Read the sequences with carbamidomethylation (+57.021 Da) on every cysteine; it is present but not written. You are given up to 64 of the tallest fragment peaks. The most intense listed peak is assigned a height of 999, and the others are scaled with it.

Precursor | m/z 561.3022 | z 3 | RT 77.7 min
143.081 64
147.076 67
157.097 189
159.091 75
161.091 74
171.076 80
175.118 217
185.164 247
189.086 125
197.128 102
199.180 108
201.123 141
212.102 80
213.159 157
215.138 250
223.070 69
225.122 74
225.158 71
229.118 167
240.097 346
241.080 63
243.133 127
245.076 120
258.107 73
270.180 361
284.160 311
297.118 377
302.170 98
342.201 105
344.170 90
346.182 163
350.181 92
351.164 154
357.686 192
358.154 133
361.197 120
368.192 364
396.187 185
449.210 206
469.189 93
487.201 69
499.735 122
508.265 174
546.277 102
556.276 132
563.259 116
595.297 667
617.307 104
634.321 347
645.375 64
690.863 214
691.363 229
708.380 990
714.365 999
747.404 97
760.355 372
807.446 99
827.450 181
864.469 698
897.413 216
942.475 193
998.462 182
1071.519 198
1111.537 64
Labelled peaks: 175.118 [y1 +R], 546.277 [y4 +SHF], 617.307 [y5 +A], 714.365 [y6 +P], 357.686 [y6²⁺], 827.450 [y7 +L], 942.475 [y8 +D], 1071.519 [y9 +E], 157.097 [b2 +GV], 270.180 [b3 +L], 342.201 [int. LVE], 487.201 [int. EIED]
Match: GVLVEIEDLPASHFR [firm]
Modified residues: none
Monoisotopic mass: 1680.8835 Da
Error: +0.7 ppm
Explained intensity: 23%
Cleavages seen: 9 of 14
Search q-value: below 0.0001
Order taken from the database: G1-V2, V4-I6, S12-F14
Looks chimeric with: EQGVLSFWR (2+, m/z 561.29): 258.107 [b2], 361.197 [y2], 508.265 [y3], 595.297 [y4], 708.380 [y5], 807.446 [y6], 864.469 [y7]

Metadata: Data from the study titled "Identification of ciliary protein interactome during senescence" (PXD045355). Organism: Homo sapiens. Recorded for this sample: strain: RPTEC/TERT1; material: renal proximal tubular epithelial cells; genotype: APEX2 only; extract: streptavidin enrichment of biotinylated proteins. The proteins were cleaved with trypsin. Data acquired on Q Exactive.